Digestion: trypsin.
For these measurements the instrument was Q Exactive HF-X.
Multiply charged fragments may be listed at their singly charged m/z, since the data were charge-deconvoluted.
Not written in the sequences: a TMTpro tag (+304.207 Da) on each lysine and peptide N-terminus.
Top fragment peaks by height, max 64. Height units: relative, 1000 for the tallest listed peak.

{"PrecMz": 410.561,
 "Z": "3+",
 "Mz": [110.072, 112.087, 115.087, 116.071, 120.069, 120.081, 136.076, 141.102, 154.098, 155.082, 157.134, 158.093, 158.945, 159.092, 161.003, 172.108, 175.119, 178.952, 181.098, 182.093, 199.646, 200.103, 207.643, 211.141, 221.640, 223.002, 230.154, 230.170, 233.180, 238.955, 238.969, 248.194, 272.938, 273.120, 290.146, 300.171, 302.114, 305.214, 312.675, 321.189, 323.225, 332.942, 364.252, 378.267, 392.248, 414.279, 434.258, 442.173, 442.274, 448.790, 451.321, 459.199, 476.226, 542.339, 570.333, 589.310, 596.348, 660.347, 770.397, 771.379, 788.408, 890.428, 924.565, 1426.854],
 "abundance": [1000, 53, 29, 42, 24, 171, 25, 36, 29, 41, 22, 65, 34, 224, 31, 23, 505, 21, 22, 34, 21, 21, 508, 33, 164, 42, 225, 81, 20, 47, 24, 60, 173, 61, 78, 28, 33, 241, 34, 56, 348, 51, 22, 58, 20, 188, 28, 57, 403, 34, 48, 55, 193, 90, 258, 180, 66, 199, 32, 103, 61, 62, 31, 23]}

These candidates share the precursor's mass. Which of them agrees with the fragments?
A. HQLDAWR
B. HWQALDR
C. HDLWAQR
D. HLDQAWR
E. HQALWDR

E, i.e. HQALWDR.

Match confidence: 0.99
Labelled peaks:
ion	m/z
immonium H	110.072
y1	175.119
b1	442.274
b2	570.333
tag ion	305.214
immonium W	159.092
y5	660.347
y3	476.226
a1	414.279
y4	589.310
b1^2	221.640
y6-NH3	771.379
a2	542.339
y2	290.146
y1-NH3	158.093
y2-NH3	273.120
y6	788.408
b3^2	321.189
y3-NH3	459.199
immonium R-NH3	112.087
b3-NH3^2	312.675
int WD	302.114
y6-H2O	770.397
int LW	300.171
int QA-CO	172.108
int QA	200.103